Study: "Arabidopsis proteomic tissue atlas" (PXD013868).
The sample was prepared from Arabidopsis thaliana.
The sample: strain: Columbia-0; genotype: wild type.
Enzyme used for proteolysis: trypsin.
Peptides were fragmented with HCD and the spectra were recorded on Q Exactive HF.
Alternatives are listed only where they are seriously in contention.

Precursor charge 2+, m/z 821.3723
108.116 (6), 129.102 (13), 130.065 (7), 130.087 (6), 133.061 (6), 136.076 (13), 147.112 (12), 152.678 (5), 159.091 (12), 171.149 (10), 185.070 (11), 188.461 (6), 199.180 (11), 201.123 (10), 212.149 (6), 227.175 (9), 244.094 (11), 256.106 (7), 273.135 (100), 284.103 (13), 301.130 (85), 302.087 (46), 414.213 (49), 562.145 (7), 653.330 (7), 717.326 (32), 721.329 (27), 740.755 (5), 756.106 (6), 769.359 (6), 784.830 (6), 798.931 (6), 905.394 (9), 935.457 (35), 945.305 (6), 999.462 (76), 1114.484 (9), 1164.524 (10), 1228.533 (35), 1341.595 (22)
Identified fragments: 147.112 -> y1 +K, 717.326 -> y5, 999.462 -> y8 +PNA, 1114.484 -> y9 +D, 1228.533 -> y10 +N, 1341.595 -> y11 +L, 301.130 -> b2 +NW, 414.213 -> b3 +L, 129.102 -> y1-H2O, 130.087 -> y1-NH3, 653.330 -> y5-CH4SO, 935.457 -> y8-CH4SO, 1164.524 -> y10-CH4SO, 284.103 -> b2-NH3, 273.135 -> a2, 136.076 -> imm. Y, 159.091 -> imm. W
Best candidate: NWLNDPNAPM[+15.9949]YYK (very high)
Modified residues: oxidation on M10 | Formula: C75H104N18O22S | Precursor error: +0.4 ppm | Matched intensity: 70% | Bond coverage: 6 of 12 | Residues whose order the peaks leave open: N1-W2, P6-A8, P9-Y12